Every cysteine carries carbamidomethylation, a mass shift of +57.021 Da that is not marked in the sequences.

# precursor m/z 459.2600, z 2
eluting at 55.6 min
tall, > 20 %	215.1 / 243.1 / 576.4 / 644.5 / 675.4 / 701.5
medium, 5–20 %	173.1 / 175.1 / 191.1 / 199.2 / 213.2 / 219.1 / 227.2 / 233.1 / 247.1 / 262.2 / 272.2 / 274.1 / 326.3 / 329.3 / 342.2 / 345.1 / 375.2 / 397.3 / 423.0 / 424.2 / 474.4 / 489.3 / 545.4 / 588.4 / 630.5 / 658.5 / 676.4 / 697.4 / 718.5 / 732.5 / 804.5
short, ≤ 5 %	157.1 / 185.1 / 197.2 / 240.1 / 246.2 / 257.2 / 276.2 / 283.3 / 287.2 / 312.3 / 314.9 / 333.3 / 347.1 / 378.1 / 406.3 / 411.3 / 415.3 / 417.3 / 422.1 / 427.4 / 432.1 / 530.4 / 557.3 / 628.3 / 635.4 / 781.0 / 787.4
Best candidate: IEVSNLSR, probability 99%
Formula: C38H68N12O14; Calculated mass: 916.4978 Da; Intensity explained: 47%; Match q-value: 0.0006; Stretches of unproven order: none
What each peak is: [(157.1, "y1-H2O"), (175.1, "y1"), (215.1, "a2"), (243.1, "b2"), (262.2, "y2"), (342.2, "b3"), (375.2, "y3"), (411.3, "b4-H2O"), (489.3, "y4"), (576.4, "y5"), (628.3, "a6"), (675.4, "y6"), (676.4, "y6 M+1"), (787.4, "y7-NH3"), (804.5, "y7")]

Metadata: The sample was sourced from Leishmania donovani. Sample details: strain: HU3; material: promastigote cells; time: mid-logarithmic growth phase; medium: RPMI with 10% fetal bovine serum and hemin. The digest was prepared with trypsin. Analysis was carried out on LTQ Orbitrap Velos. The fragment scans are low resolution (about ±0.5 m/z).